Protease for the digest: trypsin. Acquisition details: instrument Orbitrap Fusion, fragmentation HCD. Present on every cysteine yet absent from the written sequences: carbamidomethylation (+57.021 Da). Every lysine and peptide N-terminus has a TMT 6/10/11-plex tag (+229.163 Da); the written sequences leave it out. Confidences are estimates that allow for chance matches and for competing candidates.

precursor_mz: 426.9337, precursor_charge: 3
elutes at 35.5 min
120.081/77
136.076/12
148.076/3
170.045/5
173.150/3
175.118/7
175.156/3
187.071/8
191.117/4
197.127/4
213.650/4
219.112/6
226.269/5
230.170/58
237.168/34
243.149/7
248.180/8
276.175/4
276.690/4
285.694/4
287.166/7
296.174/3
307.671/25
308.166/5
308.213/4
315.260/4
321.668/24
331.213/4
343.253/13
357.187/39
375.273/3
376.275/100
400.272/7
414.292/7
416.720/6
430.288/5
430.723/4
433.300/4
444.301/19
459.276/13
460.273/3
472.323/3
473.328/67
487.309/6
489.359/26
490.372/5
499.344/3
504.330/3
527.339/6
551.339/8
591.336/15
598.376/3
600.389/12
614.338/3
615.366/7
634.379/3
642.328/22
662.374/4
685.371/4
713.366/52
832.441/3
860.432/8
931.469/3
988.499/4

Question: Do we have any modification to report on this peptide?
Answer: Yes. Modification(s): oxidation on M3.

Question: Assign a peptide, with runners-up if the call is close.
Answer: LTM(ox)AQLK, 99%

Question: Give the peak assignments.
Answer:
- 230.170: whole tag
- 315.260: a1
- 343.253: b1
- 376.275: y1
- 444.301: b2
- 489.359: y2
- 527.339: b3-CH4SO
- 591.336: b3
- 598.376: b4-CH4SO
- 600.389: y3-NH3
- 634.379: a4
- 662.374: b4

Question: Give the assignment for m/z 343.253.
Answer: The peak at m/z 343.253 comes from b1, that is, the first residue (L), charge 1+.

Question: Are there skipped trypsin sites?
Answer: No missed sites.

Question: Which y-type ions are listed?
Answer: y1 and y2.